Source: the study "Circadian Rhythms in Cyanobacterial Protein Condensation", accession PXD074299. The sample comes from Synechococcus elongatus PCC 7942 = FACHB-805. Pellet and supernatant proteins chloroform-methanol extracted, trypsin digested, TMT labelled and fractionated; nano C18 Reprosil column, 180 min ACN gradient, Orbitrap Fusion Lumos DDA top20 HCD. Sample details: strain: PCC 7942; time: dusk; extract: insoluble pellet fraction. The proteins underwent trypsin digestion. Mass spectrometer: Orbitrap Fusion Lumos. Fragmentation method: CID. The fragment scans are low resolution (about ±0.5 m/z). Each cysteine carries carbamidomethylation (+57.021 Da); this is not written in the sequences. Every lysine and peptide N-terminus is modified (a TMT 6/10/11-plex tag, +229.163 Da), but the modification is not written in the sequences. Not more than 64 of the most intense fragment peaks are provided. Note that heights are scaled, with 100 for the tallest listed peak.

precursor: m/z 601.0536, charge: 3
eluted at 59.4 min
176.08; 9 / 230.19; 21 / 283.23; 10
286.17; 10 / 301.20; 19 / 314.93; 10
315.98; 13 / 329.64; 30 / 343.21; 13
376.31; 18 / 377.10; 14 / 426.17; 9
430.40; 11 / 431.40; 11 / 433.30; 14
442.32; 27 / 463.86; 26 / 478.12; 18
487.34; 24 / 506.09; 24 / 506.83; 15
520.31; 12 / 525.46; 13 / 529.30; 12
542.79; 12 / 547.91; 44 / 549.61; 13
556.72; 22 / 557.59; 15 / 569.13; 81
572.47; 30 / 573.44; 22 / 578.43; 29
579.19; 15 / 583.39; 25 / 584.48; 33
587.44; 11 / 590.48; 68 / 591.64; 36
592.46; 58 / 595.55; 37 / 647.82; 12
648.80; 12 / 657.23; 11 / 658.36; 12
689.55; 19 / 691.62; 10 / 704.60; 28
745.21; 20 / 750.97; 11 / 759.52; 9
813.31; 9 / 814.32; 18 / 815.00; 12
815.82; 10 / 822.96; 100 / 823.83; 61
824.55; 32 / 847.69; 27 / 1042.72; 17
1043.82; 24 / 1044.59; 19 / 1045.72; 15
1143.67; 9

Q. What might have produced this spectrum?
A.
1. AKPQAGTVTIK (confidence 99%)

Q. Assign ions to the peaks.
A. b1 (301.20); y1 (376.31); b4^2 (442.32); b5^2 (478.12); b7-H2O^2 (547.91); b7^2 (556.72); y9^2 (572.47); y3 (590.48); b9^2 (657.23); b2 (658.36); y4 (689.55); b10-H2O^2 (704.60); y10^2 (750.97); y6 (847.69); y9 (1143.67)

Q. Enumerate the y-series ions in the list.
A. y1, y3, y4, y6, y9 and y10.

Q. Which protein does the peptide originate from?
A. Zinc protease protein (Synpcc7942_0376, Q31RB1), residues 318 to 328 (not unique: other genes encoding it, 1).

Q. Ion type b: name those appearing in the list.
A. b1, b2, b4, b5, b7 and b9.

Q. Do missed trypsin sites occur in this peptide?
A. It has none.